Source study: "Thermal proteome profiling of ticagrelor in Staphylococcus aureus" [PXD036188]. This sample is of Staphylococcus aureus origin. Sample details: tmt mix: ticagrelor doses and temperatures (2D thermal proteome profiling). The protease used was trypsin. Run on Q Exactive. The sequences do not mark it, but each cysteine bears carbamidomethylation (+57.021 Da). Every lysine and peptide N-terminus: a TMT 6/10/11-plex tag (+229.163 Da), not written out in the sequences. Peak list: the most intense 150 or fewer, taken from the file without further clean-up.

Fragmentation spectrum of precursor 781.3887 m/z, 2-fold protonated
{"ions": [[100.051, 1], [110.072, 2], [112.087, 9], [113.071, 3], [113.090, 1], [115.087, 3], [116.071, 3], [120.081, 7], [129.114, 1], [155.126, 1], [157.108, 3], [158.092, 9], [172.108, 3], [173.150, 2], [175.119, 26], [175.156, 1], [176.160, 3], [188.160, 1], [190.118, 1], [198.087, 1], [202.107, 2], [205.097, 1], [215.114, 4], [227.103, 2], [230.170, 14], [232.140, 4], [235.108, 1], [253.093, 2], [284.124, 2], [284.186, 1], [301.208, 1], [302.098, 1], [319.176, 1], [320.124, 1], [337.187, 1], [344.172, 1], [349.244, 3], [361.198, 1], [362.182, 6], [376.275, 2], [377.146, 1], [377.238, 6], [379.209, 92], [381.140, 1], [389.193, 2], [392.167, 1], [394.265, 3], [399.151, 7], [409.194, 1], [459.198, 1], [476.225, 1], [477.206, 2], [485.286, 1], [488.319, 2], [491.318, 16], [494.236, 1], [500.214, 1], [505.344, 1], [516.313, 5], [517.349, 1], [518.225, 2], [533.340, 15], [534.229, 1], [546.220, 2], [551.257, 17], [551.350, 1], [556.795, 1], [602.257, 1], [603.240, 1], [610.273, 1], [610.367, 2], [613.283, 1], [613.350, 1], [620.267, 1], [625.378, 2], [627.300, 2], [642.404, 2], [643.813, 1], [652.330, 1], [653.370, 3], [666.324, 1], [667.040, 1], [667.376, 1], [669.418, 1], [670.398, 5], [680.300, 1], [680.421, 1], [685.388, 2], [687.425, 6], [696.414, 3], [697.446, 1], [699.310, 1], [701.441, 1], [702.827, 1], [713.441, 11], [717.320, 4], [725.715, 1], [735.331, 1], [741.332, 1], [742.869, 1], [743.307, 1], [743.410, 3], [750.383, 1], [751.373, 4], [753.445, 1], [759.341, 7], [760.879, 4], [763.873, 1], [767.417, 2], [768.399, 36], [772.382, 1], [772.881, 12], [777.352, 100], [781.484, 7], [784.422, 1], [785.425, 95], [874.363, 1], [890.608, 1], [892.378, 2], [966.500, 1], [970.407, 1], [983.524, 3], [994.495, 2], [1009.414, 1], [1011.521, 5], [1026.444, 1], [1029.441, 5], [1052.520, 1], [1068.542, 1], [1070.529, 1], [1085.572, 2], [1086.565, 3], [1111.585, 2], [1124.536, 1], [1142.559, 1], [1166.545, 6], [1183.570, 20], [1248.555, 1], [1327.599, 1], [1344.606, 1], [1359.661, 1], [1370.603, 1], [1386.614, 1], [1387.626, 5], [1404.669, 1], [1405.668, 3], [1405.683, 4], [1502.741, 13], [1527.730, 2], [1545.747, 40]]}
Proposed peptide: FRHDPEGDFGR
Confidence: 99%
Lower-ranked matches: none close
PTMs: only the fixed ones | Formula: C66[13C]4H101N20[15N]O20 | Calculated mass: 1560.7636 Da | Mass error: -0.5 ppm | Intensity explained: 72% | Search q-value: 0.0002 | Source protein: Regulatory protein MsrR (msrR, Q931S1) | Order not fixed by the main ion series: none
Assigned peaks: 175.119 (y1), 232.140 (y2), 379.209 (y3), 494.236 (y4), 551.257 (y5), 680.300 (y6), 777.352 (y7), 892.378 (y8), 1029.441 (y9), 377.238 (b1), 533.340 (b2), 670.398 (b3), 785.425 (b4), 1011.521 (b6), 1068.542 (b7), 1183.570 (b8), 157.108 (y1-H2O), 158.092 (y1-NH3), 215.114 (y2-NH3), 361.198 (y3-H2O), 362.182 (y3-NH3), 476.225 (y4-H2O), 477.206 (y4-NH3), 534.229 (y5-NH3), 759.341 (y7-H2O), 874.363 (y8-H2O), 516.313 (b2-NH3), 653.370 (b3-NH3), 767.417 (b4-H2O), 768.399 (b4-NH3), 994.495 (b6-NH3), 1166.545 (b8-NH3), 349.244 (a1), 505.344 (a2), 642.404 (a3), 983.524 (a6), 772.382 (prec-H2O^2+), 772.881 (prec-NH3^2+), 205.097 (int(FG)), 227.103 (int(PE)), 253.093 (int(HD)), 284.124 (int(PEG)), 302.098 (int(EGD)), 320.124 (int(GDF)), 377.146 (int(GDFG)), 399.151 (int(DPEG)), 409.194 (int(RHD)), 546.220 (int(PEGDF)), 603.240 (int(PEGDFG)), 110.072 (immonium H), 112.087 (immonium R-NH3), 120.081 (immonium F), 129.114 (immonium R), 230.170 (tag ion), 113.090 (immonium R-NH3 isotope)